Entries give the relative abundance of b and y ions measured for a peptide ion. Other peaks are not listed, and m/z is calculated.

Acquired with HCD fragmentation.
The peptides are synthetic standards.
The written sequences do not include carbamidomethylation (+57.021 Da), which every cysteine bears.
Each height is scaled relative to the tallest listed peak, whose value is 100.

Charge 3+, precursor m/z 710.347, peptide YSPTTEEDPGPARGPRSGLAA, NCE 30
1) (161.092,1) (y2)
2) (251.103,6) (b2)
3) (449.203,1) (b4)
4) (526.802,1) (y11++)
5) (603.839,100) (y13++)
6) (661.352,3) (y14++)
7) (701.318,1) (b13++)
8) (725.873,6) (y15++)
9) (728.405,1) (y8)
10) (790.395,9) (y16++)
11) (840.919,21) (y17++)
12) (891.442,15) (y18++)
13) (939.969,19) (y19++)
14) (983.485,2) (y20++)
15) (1206.670,1) (y13)

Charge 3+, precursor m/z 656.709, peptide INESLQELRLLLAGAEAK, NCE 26
1) (147.113,2) (y1)
2) (218.150,7) (y2)
3) (228.134,38) (b2)
4) (273.648,1) (y6++)
5) (330.190,2) (y7++)
6) (347.193,1) (y3)
7) (357.177,13) (b3)
8) (386.732,1) (y8++)
9) (418.230,1) (y4)
10) (444.209,4) (b4)
11) (475.251,12) (y5)
12) (521.324,6) (y10++)
13) (542.293,9) (b9++)
14) (546.288,17) (y6)
15) (557.293,2) (b5)
16) (577.866,9) (y11++)
17) (598.835,12) (b10++)
18) (642.388,14) (y12++)
19) (655.377,8) (b11++)
20) (659.372,25) (y7)
21) (685.352,1) (b6)
22) (706.417,31) (y13++)
23) (711.919,3) (b12++)
24) (747.438,2) (b13++)
25) (762.959,26) (y14++)
26) (772.456,4) (y8)
27) (775.949,1) (b14++)
28) (806.475,57) (y15++)
29) (811.467,1) (b15++)
30) (814.394,1) (b7)
31) (870.996,100) (y16++)
32) (875.989,2) (b16++)
33) (885.540,3) (y9)
34) (911.507,2) (b17++)
35) (927.478,1) (b8)
36) (928.018,73) (y17++)
37) (1041.641,1) (y10)
38) (1083.579,1) (b9)
39) (1154.726,1) (y11)
40) (1196.663,2) (b10)
41) (1309.747,1) (b11)
42) (1422.832,1) (b12)

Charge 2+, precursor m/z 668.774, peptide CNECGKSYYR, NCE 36
1) (175.119,38) (y1)
2) (275.081,62) (b2)
3) (338.182,16) (y2)
4) (404.123,46) (b3)
5) (467.216,10) (y7++)
6) (501.246,19) (y3)
7) (588.278,94) (y4)
8) (716.373,13) (y5)
9) (773.394,100) (y6)
10) (933.425,85) (y7)
11) (1062.467,47) (y8)

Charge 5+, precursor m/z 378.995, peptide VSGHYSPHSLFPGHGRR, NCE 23
1) (130.085,4) (y3+++)
2) (175.119,10) (y1)
3) (263.154,2) (y4++)
4) (318.147,3) (b9+++)
5) (340.191,40) (y6++)
6) (388.242,4) (y3)
7) (388.544,11) (y10+++)
8) (413.725,28) (y7++)
9) (420.895,24) (y11+++)
10) (433.201,3) (b8++)
11) (449.906,12) (y12+++)
12) (470.267,29) (y8++)
13) (476.717,4) (b9++)
14) (504.260,26) (y13+++)
15) (513.783,100) (y9++)
16) (549.947,8) (y14+++)
17) (582.313,11) (y10++)
18) (606.793,2) (b11++)
19) (630.839,8) (y11++)
20) (674.355,3) (y12++)
21) (679.375,3) (y6)
22) (755.887,3) (y13++)

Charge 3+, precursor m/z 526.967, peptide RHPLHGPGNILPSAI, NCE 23
1) (132.102,21) (y1)
2) (203.139,10) (y2)
3) (290.171,1) (y3)
4) (294.167,2) (b2)
5) (387.224,32) (y4)
6) (398.222,3) (b7++)
7) (483.754,8) (b9++)
8) (500.308,2) (y5)
9) (504.304,2) (b4)
10) (540.297,55) (b10++)
11) (596.839,100) (b11++)
12) (641.363,2) (b5)
13) (645.365,2) (b12++)
14) (688.881,19) (b13++)
15) (698.385,2) (b6)
16) (724.399,31) (b14++)
17) (795.437,1) (b7)
18) (1079.586,1) (b10)
19) (1192.670,2) (b11)

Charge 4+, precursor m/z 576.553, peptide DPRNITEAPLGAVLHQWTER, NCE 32
1) (175.119,9) (y1)
2) (213.087,4) (b2)
3) (298.661,2) (b5++)
4) (304.162,3) (y2)
5) (349.185,9) (b6++)
6) (405.209,11) (y3)
7) (413.706,7) (b7++)
8) (428.707,13) (y6++)
9) (449.225,11) (b8++)
10) (469.589,39) (y12+++)
11) (483.231,8) (b4)
12) (485.249,9) (y7++)
13) (493.269,2) (y13+++)
14) (497.751,3) (b9++)
15) (534.783,5) (y8++)
16) (570.301,6) (y9++)
17) (591.289,17) (y4)
18) (596.315,11) (b5)
19) (598.812,78) (y10++)
20) (655.354,42) (y11++)
21) (667.350,4) (b18+++)
22) (697.363,7) (b6)
23) (703.881,100) (y12++)
24) (719.347,23) (y5)
25) (724.399,2) (b14++)
26) (739.399,18) (y13++)
27) (803.920,8) (y14++)
28) (826.405,22) (b7)
29) (854.444,3) (y15++)
30) (856.406,38) (y6)
31) (897.442,20) (b8)
32) (969.490,25) (y7)
33) (1068.558,9) (y8)
34) (1139.596,3) (y9)
35) (1196.617,12) (y10)
36) (1309.701,3) (y11)

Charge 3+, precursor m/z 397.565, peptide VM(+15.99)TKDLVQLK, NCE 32
1) (147.113,78) (y1)
2) (194.631,2) (y3++)
3) (238.631,2) (b4++)
4) (247.111,19) (b2)
5) (260.197,82) (y2)
6) (296.144,10) (b5++)
7) (348.159,6) (b3)
8) (352.686,4) (b6++)
9) (388.255,48) (y3)
10) (402.220,2) (b7++)
11) (422.269,27) (y7++)
12) (472.792,22) (y8++)
13) (476.254,2) (b4)
14) (487.324,71) (y4)
15) (546.310,50) (y9++)
16) (591.281,27) (b5)
17) (600.408,42) (y5)
18) (704.365,35) (b6)
19) (715.435,100) (y6)
20) (803.433,5) (b7)
21) (843.530,29) (y7)
22) (944.578,7) (y8)